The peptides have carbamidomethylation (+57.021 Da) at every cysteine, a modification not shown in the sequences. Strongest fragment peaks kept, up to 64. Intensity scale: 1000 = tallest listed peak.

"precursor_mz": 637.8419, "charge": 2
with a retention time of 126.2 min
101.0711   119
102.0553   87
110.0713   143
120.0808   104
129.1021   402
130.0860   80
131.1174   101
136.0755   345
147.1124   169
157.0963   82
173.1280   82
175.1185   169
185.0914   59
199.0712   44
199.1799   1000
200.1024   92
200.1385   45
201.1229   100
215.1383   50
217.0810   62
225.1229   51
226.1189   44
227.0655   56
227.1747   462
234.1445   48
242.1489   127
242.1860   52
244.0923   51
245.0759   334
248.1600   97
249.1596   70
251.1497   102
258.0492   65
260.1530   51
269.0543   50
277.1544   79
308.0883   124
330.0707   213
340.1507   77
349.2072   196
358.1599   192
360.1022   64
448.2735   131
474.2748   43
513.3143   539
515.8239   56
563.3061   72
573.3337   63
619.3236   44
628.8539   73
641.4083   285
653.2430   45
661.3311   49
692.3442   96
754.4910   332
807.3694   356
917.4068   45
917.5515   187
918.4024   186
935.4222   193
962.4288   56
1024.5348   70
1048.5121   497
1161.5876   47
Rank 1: IILQDEDVTTK
Assignment confidence: 0.90
Chemical formula: C55H95N13O21
Precursor mass error: -5.7 ppm
Explained intensity: 45%
Bond coverage: 10 of 10
Measured neutral mass: 1273.669 Da
Fragment matches:
101.0711	immonium Q
102.0553	immonium E
129.1021	y1-H2O
130.0860	y1-NH3
147.1124	y1
199.1799	a2
227.1747	b2
248.1600	y2
349.2072	y3
360.1022	DED internal
448.2735	y4
563.3061	y5
692.3442	y6
807.3694	y7
918.4024	y8-NH3
935.4222	y8
1048.5121	y9
1161.5876	y10
Likely co-fragmented peptide: EDLYLKPIQR [z=2] - y1 175.1185, b2 245.0759, b3 358.1599, y4 513.3143, y5 641.4083, y6 754.4910, y7 917.5515

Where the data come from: Organism: Danio rerio. TCA precipitation, PreOmics iST tryptic digestion, C18 nanoLC (180 min gradient), Q Exactive Plus DDA top10 positive mode, label-free spectral counts. Experimental condition: material: whole brain homogenate. The digest was prepared with trypsin.